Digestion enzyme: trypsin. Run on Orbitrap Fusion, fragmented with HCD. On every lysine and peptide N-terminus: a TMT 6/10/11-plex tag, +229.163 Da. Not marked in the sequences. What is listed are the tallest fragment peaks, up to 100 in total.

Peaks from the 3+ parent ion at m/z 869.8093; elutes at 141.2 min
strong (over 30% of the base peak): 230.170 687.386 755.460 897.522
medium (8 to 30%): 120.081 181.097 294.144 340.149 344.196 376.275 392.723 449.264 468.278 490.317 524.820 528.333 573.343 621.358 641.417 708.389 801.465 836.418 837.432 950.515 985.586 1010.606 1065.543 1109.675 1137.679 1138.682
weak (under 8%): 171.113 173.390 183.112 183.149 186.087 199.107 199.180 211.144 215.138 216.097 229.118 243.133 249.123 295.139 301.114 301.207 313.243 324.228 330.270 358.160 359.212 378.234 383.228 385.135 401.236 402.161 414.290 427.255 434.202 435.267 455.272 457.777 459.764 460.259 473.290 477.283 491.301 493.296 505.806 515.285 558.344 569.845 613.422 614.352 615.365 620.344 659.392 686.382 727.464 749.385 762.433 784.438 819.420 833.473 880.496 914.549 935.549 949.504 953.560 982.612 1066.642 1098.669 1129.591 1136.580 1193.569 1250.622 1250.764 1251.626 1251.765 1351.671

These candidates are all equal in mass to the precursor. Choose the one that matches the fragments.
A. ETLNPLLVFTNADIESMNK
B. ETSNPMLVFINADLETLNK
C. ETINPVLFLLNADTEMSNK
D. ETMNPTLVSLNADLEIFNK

A fits best. Matched b and y ions stand at 18 for A, 4 for B, 10 for C and 4 for D.

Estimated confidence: 99%
Interpreted peaks:
- 120.081: immonium F
- 183.149: internal PL-CO
- 186.087: internal NA
- 211.144: internal PL
- 215.138: internal TL
- 216.097: internal TN
- 229.118: internal DI
- 230.170: tag ion
- 243.133: internal IE
- 249.123: internal FT
- 301.114: internal NAD
- 324.228: internal PLL
- 340.149: internal DIE-H2O
- 358.160: internal DIE
- 359.212: b1
- 376.275: y1
- 402.161: internal TNAD
- 434.202: internal FTNA
- 460.259: b2
- 473.290: y2-NH3
- 490.317: y2
- 573.343: b3
- 621.358: y3
- 659.392: a4
- 687.386: b4
- 708.389: y4
- 784.438: b5
- 819.420: y5-H2O
- 837.432: y5
- 880.496: b6-NH3
- 897.522: b6
- 950.515: y6
- 982.612: a7
- 1010.606: b7
- 1065.543: y7
- 1109.675: b8
- 1136.580: y8
- 1250.622: y9
- 1251.626: y9 isotope
- 1351.671: y10